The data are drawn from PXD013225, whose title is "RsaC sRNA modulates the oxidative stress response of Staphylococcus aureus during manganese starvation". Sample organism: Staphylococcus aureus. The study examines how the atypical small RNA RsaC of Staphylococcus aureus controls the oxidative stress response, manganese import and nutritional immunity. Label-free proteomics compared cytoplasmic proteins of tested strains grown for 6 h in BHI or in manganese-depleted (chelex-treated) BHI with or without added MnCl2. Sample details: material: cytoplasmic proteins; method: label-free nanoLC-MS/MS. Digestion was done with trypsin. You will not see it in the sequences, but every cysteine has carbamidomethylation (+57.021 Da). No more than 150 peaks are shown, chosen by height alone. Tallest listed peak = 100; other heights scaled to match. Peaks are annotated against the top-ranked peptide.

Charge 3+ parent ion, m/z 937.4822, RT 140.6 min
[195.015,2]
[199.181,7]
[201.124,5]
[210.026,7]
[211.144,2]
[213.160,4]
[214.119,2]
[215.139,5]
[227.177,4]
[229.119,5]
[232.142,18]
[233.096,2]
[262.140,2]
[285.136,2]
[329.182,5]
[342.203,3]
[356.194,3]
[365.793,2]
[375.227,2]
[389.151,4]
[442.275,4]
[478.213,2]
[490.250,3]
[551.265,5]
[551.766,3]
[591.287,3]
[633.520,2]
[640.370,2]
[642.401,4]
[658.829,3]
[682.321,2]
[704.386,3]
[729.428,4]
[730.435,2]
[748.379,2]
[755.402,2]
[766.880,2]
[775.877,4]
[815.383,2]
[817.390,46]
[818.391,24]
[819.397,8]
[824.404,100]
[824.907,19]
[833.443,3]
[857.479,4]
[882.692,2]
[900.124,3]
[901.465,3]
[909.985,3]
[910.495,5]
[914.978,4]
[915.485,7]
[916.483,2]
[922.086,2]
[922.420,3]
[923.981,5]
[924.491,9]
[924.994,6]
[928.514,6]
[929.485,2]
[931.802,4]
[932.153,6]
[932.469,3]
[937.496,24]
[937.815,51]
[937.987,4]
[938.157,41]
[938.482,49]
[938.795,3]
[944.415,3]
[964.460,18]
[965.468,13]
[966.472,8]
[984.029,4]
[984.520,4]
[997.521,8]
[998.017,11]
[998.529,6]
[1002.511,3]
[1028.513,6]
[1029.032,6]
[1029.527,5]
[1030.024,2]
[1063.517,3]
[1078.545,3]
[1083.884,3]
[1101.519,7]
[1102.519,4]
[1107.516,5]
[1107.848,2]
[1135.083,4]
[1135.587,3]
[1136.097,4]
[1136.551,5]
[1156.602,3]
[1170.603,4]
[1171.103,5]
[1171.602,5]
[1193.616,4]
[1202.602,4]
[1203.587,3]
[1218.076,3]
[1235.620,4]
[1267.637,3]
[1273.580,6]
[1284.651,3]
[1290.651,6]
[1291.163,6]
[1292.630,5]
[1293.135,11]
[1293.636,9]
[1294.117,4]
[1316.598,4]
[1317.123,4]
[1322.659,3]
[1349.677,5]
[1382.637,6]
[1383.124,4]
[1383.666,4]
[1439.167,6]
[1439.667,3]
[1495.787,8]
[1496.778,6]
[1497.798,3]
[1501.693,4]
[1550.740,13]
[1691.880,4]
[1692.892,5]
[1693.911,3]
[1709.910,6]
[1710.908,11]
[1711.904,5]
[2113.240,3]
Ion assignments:
817.390 → y7
818.391 → y7+i
232.142 → y2
964.460 → y8
965.468 → y8+i
1293.135 → y23^2+i
1710.908 → b16+i
998.017 → b18^2+i
1293.636 → y23^2+2i
924.491 → b17^2+i
966.472 → y8+2i
1495.787 → b14
819.397 → y7+2i
997.521 → b18^2
1101.519 → y9
199.181 → a2
915.485 → b17-NH3^2
1496.778 → b14+i
1709.910 → b16
924.994 → b17^2+2i
1028.513 → y18^2
923.981 → b17^2
1711.904 → b16+2i
1171.602 → y21^2+2i
551.265 → y9^2
1292.630 → y23^2
1171.103 → y21^2+i
1692.892 → b16-NH3
1170.603 → y21^2
1135.083 → y20^2
1136.097 → y20^2+2i
227.177 → b2
1102.519 → y9+i
1691.880 → b16-H2O
914.978 → b17-H2O^2
931.802 → precursor-NH3^3
1135.587 → y20^2+i
551.766 → y9^2+i
591.287 → y5
342.203 → b3
755.402 → b7
748.379 → b14^2
478.213 → y4
Rank 1: ILDEANVPVRSVSDLTHFPEIMDGR
Confidence: probable
Mods: none; Calculated mass: 2809.4069 Da; Mass error: +6.4 ppm; Matched intensity: 36%; Cleavages seen: 12 of 24; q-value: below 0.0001; Protein: Bifunctional purine biosynthesis protein PurH (purH, P67543); Measured neutral mass: 2809.425 Da